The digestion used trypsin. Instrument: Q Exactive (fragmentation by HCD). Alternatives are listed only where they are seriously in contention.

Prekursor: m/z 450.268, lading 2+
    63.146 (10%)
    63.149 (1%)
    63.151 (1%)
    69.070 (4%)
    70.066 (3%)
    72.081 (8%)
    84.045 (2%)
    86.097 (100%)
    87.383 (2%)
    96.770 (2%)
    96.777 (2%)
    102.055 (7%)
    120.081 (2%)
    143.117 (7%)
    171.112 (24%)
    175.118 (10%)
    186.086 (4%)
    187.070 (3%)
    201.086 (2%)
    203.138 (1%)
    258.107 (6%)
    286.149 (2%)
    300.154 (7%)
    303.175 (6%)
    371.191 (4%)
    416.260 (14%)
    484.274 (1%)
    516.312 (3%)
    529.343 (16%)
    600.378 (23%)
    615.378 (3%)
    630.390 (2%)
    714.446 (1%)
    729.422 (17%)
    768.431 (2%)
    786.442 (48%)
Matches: {"[Carbamidomethyl]-IEALLQR": "30%", "[Carbamidomethyl]-IEAILQR": "30%", "[Carbamidomethyl]-LEALIQR": "30%"}
The I/L forms fit the peaks equally well.
Observed mass: 898.521 Da
Fragment ions, assuming the first: 86.10 -> imm L/I, 171.11 -> b1, 600.38 -> y5, 729.42 -> y6, 529.34 -> y4, 416.26 -> y3, 175.12 -> y1, 300.15 -> b2, 102.06 -> imm E, 143.12 -> a1, 303.18 -> y2, 371.19 -> b3, 201.09 -> int(EA), 286.15 -> y2-NH3, 84.05 -> imm E-H2O, 484.27 -> b4